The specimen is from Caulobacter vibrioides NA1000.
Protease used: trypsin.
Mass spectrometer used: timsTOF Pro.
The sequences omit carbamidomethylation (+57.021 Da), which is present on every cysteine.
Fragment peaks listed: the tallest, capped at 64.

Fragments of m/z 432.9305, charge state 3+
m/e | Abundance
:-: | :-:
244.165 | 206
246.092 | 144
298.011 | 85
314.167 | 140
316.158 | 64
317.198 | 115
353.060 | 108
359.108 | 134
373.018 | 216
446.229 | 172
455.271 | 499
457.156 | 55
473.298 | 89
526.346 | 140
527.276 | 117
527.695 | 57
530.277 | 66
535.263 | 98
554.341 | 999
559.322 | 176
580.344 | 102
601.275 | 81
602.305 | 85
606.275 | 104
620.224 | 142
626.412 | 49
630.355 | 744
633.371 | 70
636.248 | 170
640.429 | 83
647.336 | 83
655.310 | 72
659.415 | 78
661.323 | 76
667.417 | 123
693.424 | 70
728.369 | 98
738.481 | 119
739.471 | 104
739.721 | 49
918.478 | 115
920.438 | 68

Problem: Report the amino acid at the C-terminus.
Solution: Arginine, R.

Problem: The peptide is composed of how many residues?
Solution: It has 12 residues.

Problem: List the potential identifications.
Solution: RIGQVLALEAAR - 0.99

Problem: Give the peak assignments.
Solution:
b5: 554.34
y6: 630.36
b4: 455.27
y5: 559.32
y4: 446.23
internal ALE: 314.17
a5: 526.35
b6: 667.42
y3: 317.20